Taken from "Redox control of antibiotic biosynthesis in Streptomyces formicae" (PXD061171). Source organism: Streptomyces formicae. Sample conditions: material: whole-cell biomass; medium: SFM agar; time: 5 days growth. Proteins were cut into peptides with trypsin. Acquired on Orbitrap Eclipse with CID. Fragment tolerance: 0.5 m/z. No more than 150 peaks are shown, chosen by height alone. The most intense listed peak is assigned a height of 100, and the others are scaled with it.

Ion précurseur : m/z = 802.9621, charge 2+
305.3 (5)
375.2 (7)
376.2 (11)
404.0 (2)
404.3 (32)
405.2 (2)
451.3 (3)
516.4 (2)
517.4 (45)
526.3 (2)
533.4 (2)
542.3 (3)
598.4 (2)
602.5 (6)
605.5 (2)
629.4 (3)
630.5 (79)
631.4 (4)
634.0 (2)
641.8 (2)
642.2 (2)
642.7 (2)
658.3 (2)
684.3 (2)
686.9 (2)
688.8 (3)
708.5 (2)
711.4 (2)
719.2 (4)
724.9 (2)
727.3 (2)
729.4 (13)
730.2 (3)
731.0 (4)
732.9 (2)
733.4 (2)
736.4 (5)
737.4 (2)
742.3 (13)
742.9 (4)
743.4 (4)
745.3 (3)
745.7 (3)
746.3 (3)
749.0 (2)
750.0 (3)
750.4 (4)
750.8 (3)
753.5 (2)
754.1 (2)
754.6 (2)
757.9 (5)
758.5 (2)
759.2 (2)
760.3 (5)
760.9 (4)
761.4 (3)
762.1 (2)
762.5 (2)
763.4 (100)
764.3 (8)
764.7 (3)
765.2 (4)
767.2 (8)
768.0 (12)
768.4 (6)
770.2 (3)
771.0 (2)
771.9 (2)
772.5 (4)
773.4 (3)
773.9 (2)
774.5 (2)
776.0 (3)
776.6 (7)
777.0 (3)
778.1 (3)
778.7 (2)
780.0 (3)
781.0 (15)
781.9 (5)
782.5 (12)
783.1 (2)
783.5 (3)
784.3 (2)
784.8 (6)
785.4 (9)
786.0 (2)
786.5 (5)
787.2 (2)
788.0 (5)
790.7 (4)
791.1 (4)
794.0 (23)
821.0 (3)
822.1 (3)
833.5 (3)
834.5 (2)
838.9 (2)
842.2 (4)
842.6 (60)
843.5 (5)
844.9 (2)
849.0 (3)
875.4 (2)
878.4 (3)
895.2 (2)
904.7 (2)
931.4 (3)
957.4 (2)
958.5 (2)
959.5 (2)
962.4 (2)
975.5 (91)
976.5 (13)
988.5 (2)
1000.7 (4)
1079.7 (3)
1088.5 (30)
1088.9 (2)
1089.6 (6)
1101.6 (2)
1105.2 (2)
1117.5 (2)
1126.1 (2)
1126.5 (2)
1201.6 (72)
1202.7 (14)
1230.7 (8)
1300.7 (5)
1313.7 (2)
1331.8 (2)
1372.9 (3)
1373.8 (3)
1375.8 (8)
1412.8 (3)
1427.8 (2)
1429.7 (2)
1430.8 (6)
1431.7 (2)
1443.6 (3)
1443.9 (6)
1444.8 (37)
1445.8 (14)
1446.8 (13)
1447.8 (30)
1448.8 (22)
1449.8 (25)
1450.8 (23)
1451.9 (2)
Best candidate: [TMTpro]-VLLPDGTTETVR
Match confidence: almost certain, 99%
Calculated monoisotopic mass: 1603.9106 Da; Mass error: -0.6 ppm; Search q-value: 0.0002; Order taken from the database: G6-T7, T8-E9, T10-V11
Ions assigned:
- 375.2: y3
- 376.2: a1
- 404.3: b1
- 405.2: b1 isotope
- 517.4: b2
- 602.5: a3
- 630.5: b3
- 631.4: b3 isotope
- 763.4: y7
- 764.3: y7 isotope
- 794.0: precursor-H2O++
- 842.6: b5
- 843.5: b5 isotope
- 878.4: y8
- 958.5: y9-NH3
- 975.5: y9
- 976.5: y9 isotope
- 1000.7: b7
- 1088.5: y10
- 1201.6: y11
- 1202.7: y11 isotope
- 1230.7: b9
- 1412.8: b11-H2O
- 1430.8: b11
- 1431.7: b11 isotope